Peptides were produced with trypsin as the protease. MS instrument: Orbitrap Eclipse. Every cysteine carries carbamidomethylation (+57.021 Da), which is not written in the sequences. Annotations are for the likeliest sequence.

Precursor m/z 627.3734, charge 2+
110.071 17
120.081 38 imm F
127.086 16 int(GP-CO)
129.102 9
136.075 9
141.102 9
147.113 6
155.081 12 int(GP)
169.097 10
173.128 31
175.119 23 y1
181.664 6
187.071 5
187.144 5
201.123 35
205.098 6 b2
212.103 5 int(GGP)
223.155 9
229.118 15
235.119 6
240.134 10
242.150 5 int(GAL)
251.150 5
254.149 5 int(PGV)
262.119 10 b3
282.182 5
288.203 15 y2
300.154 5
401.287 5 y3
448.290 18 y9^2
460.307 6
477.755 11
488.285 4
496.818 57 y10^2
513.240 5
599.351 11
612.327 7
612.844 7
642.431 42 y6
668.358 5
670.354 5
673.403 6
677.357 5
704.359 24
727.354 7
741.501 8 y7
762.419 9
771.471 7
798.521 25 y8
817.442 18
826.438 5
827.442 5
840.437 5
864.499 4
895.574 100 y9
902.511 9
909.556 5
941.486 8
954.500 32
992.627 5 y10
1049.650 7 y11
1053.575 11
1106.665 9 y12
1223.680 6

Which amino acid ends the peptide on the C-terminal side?
Arginine, R.

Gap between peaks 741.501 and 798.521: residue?
The distance between the peaks is 57.020, which fits the residue mass of glycine (G), 57.021.

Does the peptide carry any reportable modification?
No, none.

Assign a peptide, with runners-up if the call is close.
FGGPPGVGALLLR
Conf.: 0.99
Likely interfering peptide: VEEGIEGLVHISELAER/3 at m/z 627.33, with 229.118 -> b2, 488.285 -> y4, 704.359 -> y6, 817.442 -> y7, 954.500 -> y8, 1053.575 -> y9, 1223.680 -> y11